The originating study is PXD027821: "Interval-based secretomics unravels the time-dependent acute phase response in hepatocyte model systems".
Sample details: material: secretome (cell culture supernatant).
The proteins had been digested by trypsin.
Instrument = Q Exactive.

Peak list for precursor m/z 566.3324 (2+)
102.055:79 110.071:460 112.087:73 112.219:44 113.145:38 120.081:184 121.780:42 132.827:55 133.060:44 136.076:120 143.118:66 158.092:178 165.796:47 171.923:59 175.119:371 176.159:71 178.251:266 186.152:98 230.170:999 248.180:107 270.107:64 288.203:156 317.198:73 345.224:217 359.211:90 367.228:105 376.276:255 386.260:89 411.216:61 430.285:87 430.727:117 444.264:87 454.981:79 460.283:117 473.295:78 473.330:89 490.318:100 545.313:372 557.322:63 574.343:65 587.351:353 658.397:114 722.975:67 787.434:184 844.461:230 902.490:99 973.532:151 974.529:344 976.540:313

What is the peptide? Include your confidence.
(tmt)-SLDLEGLR
Match confidence: 99%

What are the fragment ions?
* 102.055 = imm(E)
* 112.087 = imm(R-17)
* 158.092 = y1-17
* 175.119 = y1
* 230.170 = whole tag
* 288.203 = y2
* 317.198 = b1
* 345.224 = y3
* 430.285 = b2
* 545.313 = b3
* 557.322 = precursor-18^2
* 587.351 = y5
* 658.397 = b4
* 787.434 = b5
* 844.461 = b6

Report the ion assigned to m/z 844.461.
The ion b6 accounts for m/z 844.461: the first 6 residues (SLDLEG), charge 1+.

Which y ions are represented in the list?
y1, y2, y3 and y5.

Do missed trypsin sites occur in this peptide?
No.

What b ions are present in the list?
b1, b2, b3, b4, b5 and b6.